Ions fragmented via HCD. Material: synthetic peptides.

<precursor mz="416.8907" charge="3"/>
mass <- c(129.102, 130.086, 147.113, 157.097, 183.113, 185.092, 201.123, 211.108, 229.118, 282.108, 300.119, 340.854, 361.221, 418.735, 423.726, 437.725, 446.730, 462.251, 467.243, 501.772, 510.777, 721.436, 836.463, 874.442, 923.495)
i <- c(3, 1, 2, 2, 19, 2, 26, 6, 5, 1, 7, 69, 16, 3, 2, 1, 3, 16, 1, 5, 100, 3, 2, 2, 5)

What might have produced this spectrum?
EVPSDTRLGFK - 0.99

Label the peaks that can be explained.
129.102 (y1-H2O); 130.086 (y1-NH3); 147.113 (y1); 157.097 (internal PS-CO); 185.092 (internal PS); 201.123 (a2); 211.108 (b2-H2O); 229.118 (b2); 282.108 (internal PSD-H2O); 300.119 (internal PSD); 340.854 (y9+++); 361.221 (y6++); 418.735 (y7++); 462.251 (y8++); 501.772 (y9-H2O++); 510.777 (y9++); 721.436 (y6); 836.463 (y7); 923.495 (y8)